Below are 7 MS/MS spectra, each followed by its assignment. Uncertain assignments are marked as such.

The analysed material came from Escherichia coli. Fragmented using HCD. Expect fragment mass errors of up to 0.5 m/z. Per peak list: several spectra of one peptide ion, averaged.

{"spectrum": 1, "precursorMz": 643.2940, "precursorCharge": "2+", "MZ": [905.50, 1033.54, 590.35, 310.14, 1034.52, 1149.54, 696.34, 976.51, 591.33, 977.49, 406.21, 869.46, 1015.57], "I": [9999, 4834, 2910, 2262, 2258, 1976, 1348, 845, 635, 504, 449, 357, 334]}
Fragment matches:
mz,ion
406.21,y4
590.35,y6 +SP
905.50,y9 +PAF
976.51,y10 +A
1033.54,y11 +G
310.14,b3 +HN(deam)G
696.34,b7
1015.57,y11-H2O
591.33,y6 M+1
1034.52,y11 M+1
Potential peptides:
  HN(deam)GAPAFSPDGSK (strong)

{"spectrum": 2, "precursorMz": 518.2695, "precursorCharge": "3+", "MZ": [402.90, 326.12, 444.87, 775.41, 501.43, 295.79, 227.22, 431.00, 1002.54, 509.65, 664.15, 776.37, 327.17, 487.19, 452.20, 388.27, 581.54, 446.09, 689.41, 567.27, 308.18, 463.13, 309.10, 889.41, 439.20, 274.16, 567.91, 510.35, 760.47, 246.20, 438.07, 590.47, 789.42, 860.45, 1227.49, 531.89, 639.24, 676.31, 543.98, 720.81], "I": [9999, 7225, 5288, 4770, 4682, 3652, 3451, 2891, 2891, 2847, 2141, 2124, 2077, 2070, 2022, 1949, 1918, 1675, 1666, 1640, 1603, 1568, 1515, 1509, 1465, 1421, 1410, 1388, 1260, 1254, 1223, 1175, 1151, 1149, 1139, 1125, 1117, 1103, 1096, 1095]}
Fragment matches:
mz,ion
326.12,y2 +C(cam)F
439.20,y3 +L
689.41,y5 +HI
402.90,y6²⁺ +D
1227.49,y10
664.15,y11²⁺ +V
720.81,y12²⁺ +L
227.22,b2 +LL
501.43,b9²⁺
308.18,b3-H2O or y2-H2O
Potential peptides:
  LLVANTHDHILC(cam)F (very strong)

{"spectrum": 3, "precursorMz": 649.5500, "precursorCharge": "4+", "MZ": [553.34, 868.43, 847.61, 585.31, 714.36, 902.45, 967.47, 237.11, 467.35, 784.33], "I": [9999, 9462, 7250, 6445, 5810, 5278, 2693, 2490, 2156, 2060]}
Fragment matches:
mz,ion
553.34,y4
868.43,y7 +AED
967.47,y8 +V
847.61,y15²⁺
585.31,b5
714.36,b6 +E
902.45,b8 +ST
784.33,b7-NH3
Potential peptides:
  NYHVAESTPDSKPAMVAEDYTNR (strong)

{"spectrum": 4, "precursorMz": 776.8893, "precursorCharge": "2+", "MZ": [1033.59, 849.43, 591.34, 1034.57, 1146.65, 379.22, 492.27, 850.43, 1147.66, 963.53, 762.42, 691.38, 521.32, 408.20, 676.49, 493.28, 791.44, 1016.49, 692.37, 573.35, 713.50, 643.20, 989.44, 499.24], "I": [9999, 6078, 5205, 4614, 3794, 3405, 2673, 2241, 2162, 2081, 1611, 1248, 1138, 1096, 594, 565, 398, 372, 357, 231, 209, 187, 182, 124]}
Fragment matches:
mz,ion
691.38,y6
762.42,y7 +A
849.43,y8 +S
1033.59,y10 +AL
1146.65,y11 +L
591.34,b6
791.44,b8 +LS
1016.49,y10-NH3
573.35,b6-H2O
379.22,a4
492.27,a5
676.49,a7
692.37,y6 M+1
850.43,y8 M+1
1034.57,y10 M+1
1147.66,y11 M+1
Potential peptides:
  Q(pyro)ASHLALSASETAQR (strong)

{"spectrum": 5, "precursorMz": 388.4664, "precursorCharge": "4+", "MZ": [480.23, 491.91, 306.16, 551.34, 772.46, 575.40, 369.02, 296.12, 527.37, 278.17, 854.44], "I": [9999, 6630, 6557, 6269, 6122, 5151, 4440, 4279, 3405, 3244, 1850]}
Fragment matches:
mz,ion
772.46,y6
480.23,b5
551.34,b6 +A
854.44,y7-NH3
Potential peptides:
  AHGTIAEVVNHFKK (weak)

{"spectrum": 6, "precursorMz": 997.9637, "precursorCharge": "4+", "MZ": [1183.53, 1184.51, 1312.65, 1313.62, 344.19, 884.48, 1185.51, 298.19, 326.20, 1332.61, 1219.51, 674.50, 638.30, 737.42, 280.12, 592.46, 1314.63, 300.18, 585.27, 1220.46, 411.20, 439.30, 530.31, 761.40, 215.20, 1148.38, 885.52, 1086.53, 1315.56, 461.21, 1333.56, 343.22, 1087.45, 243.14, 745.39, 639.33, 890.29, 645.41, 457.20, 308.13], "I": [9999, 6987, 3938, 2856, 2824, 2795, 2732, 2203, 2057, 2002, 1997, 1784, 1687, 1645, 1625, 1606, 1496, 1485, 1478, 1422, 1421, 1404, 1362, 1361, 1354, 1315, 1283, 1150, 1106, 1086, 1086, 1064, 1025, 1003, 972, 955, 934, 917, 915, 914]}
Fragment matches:
mz,ion
638.30,y5
737.42,y6 +V
884.48,y7 +F
1086.53,y9 +SD
1183.53,y10 +P
592.46,y10²⁺
1312.65,y11 +E
243.14,b2 +EL
344.19,b3 +T
457.20,b4 +I
585.27,b5 +Q
745.39,b14²⁺
326.20,b3-H2O
439.30,b4-H2O
215.20,a2
885.52,y7 M+1
1184.51,y10 M+1
1313.62,y11 M+1
Potential peptides:
  ELTIQPGC(cam)SSGQAC(cam)ENALPVTYSNVEPSDFVQTFSR (strong)

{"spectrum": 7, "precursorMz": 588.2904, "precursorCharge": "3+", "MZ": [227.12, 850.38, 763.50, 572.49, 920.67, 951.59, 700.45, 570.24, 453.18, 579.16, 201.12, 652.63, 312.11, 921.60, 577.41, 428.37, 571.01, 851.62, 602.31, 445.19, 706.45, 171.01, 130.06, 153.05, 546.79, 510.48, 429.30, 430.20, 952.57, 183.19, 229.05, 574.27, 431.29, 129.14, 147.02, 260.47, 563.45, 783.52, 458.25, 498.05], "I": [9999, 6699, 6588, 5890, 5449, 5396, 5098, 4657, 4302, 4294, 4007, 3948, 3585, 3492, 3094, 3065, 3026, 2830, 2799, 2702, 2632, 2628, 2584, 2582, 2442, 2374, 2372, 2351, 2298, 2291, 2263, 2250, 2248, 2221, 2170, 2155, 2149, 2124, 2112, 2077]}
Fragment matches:
mz,ion
147.02,y1 +K
577.41,y5
706.45,y6 +E
763.50,y7 +G
850.38,y8 +S
951.59,y9 +T
602.31,b5
129.14,y1-H2O
130.06,y1-NH3
227.12,b2-H2O
453.18,b4-H2O
574.27,a5
952.57,y9 M+1
Potential peptides:
  EDEPMPLTSGEFAVLK (very strong)